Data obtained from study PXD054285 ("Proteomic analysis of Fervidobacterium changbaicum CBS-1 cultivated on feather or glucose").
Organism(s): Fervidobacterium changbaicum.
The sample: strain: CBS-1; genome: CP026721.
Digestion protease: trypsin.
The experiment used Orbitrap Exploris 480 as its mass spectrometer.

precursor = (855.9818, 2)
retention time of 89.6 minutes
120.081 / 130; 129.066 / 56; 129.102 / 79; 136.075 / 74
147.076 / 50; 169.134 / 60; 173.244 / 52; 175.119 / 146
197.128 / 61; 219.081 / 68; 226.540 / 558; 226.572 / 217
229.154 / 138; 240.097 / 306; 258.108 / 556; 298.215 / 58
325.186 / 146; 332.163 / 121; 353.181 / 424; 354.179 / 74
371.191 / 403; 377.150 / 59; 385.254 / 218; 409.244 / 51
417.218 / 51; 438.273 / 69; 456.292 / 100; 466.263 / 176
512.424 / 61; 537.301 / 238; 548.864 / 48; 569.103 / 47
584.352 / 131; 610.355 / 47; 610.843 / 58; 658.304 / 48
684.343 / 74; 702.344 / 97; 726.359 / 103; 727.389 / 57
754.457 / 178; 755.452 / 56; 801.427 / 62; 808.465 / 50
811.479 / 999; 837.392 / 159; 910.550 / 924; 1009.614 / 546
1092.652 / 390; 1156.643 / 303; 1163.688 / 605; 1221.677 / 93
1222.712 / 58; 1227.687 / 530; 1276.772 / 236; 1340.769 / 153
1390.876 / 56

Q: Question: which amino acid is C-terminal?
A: Arginine (R)

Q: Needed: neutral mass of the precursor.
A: Using (m/z − 1.00728) × 2, the mass is 1709.949 Da.

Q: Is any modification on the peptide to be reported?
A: Yes. On the peptide: oxidation on M6.

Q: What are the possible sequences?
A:
#1 EQLLAM[Oxidation]VVGGIQAPIR - 99%

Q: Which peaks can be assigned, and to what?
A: 811.479 = y8+, 910.550 = y9+, 1163.688 = y12-CH4SO+, 258.108 = b2+, 1009.614 = y10+, 1227.687 = y12+, 353.181 = b3-H2O+, 371.191 = b3+, 1092.652 = y11-CH4SO+, 240.097 = b2-H2O+, 1156.643 = y11+, 537.301 = b5-H2O+, 1276.772 = y13-CH4SO+, 385.254 = y3+, 754.457 = y7+, 466.263 = b4-H2O+, 1340.769 = y13+, 175.119 = y1+, 584.352 = y5+, 332.163 = int(LAM[Oxidation]), 456.292 = y4+, 702.344 = b6+, 684.343 = b6-H2O+, 219.081 = int(AM[Oxidation]), 417.218 = int(AM[Oxidation]VV)